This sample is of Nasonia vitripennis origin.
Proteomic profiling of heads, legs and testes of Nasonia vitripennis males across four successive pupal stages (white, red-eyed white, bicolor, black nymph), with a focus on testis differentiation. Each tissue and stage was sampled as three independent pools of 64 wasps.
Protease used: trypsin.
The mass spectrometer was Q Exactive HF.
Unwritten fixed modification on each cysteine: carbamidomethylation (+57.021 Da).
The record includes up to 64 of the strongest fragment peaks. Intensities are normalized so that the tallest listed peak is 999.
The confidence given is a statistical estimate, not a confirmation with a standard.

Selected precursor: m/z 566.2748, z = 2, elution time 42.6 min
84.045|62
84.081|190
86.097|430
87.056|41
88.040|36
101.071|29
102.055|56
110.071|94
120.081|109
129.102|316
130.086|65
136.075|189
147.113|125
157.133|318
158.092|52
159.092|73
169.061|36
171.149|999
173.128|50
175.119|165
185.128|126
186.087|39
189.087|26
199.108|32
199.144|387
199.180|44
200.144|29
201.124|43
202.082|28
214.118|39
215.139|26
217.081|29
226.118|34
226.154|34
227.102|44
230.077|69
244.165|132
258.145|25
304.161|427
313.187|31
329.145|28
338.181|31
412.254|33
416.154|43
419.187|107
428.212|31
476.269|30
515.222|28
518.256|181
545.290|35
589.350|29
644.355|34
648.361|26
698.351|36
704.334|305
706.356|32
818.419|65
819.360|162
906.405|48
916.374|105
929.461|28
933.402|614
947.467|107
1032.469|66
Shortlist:
- VVNDWVDER 99%
Matched intensity: 57%
Peak assignments:
84.045|62 <imm E-H2O>
84.081|190 <?>
86.097|430 <?>
87.056|41 <imm N>
88.040|36 <imm D>
101.071|29 <?>
102.055|56 <imm E>
110.071|94 <?>
120.081|109 <?>
129.102|316 <?>
130.086|65 <?>
136.075|189 <?>
147.113|125 <?>
157.133|318 <?>
158.092|52 <y1-NH3>
159.092|73 <imm W>
169.061|36 <?>
171.149|999 <a2>
173.128|50 <?>
175.119|165 <y1>
185.128|126 <?>
186.087|39 <?>
189.087|26 <?>
199.108|32 <?>
199.144|387 <b2>
199.180|44 <?>
200.144|29 <?>
201.124|43 <?>
202.082|28 <internal ND-CO>
214.118|39 <internal VN>
215.139|26 <?>
217.081|29 <?>
226.118|34 <?>
226.154|34 <?>
227.102|44 <?>
230.077|69 <internal ND>
244.165|132 <?>
258.145|25 <?>
304.161|427 <y2>
313.187|31 <b3>
329.145|28 <internal VND>
338.181|31 <?>
412.254|33 <?>
416.154|43 <internal NDW>
419.187|107 <y3>
428.212|31 <b4>
476.269|30 <?>
515.222|28 <internal VNDW>
518.256|181 <y4>
545.290|35 <?>
589.350|29 <?>
644.355|34 <?>
648.361|26 <?>
698.351|36 <?>
704.334|305 <y5>
706.356|32 <?>
818.419|65 <?>
819.360|162 <y6>
906.405|48 <?>
916.374|105 <y7-NH3>
929.461|28 <?>
933.402|614 <y7>
947.467|107 <?>
1032.469|66 <y8>